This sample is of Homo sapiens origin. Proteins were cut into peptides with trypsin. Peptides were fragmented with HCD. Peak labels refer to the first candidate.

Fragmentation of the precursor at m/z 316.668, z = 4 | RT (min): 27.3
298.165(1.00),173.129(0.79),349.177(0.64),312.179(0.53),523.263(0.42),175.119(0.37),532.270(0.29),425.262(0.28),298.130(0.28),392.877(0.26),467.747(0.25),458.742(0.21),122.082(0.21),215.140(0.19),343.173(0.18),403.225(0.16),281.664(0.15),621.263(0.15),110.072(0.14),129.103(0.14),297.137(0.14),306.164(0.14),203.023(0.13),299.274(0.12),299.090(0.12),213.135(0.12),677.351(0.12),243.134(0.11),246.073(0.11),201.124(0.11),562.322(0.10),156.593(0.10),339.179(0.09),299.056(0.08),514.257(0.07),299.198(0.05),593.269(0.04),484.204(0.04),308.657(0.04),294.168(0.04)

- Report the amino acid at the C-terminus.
  The residue is arginine (R).

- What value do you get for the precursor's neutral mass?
  First m/z − 1.00728, then × 4: 1262.643 Da.

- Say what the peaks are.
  {"y1+ +R": 175.119, "y2+ +H": 312.179, "y2++": 156.593, "y3+ +I": 425.262, "y3++": 213.135, "y4+ +H": 562.322, "y4++": 281.664, "y5+ +D": 677.351, "y5++": 339.179, "y6++ +K": 403.225, "y7++ +E": 467.747, "y8++ +E": 532.270, "y9+++ +L": 392.877, "b2+ +SL": 201.124, "y2-H2O+": 294.168, "y7-H2O++": 458.742, "y8-H2O++": 523.263, "a2+": 173.129, "internal LE-CO": 215.140, "internal LE": 243.134, "H immonium": 110.072}

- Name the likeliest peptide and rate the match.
  SLEEKDHIHR (very high)

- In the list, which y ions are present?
  y1, y2, y3, y4, y5, y6, y7, y8 and y9.

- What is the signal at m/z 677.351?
  The identity of the m/z 677.351 peak is y5+: the last 5 residues (DHIHR), charge 1+.

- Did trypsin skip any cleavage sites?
  1 missed: after K5.

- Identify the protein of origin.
  Estrogen receptor (ESR1, P03372), residues 468 to 477.